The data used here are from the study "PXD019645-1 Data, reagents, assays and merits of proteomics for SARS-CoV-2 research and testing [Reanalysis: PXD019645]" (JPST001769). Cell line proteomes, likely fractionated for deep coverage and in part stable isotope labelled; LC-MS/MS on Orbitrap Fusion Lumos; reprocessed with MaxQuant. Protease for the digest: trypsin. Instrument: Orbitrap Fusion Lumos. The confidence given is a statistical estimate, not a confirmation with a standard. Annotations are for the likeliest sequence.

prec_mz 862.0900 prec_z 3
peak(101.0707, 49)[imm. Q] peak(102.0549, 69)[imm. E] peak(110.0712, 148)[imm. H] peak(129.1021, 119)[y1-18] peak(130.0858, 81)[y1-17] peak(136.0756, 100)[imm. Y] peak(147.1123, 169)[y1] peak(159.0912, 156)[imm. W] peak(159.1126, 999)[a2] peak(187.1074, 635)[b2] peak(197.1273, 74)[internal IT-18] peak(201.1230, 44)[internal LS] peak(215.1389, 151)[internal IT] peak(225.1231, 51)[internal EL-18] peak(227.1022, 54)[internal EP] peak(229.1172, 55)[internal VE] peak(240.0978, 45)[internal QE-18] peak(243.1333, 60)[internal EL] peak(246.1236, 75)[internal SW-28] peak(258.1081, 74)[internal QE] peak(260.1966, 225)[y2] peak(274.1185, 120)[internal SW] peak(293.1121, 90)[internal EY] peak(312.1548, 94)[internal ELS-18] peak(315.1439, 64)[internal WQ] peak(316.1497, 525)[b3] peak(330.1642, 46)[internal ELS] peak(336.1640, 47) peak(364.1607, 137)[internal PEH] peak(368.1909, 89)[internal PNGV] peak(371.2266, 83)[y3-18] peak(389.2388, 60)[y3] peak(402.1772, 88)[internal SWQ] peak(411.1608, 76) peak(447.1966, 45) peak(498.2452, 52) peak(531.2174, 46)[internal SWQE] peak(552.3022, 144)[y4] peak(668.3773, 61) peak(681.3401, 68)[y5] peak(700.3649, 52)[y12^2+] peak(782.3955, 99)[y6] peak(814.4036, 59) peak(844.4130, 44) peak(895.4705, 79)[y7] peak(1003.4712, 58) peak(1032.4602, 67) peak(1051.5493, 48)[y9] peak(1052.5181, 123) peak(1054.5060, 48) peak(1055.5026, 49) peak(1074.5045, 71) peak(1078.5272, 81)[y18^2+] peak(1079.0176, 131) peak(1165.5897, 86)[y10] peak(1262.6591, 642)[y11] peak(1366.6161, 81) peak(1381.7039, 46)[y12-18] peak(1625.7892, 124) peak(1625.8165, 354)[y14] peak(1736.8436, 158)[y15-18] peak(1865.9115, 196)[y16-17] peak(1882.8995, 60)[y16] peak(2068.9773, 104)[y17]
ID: SVELSWQEPEHPNGVITEYEIK (firm, 99%)
Mods: none
Monoisotopic mass: 2583.2493 Da
Precursor mass error: -0.4 ppm
Matched intensity: 86%
Observed mass: 2583.248 Da
Order not shown by the fragments: S1-V2, Q7-E8, P9-E10, G14-V15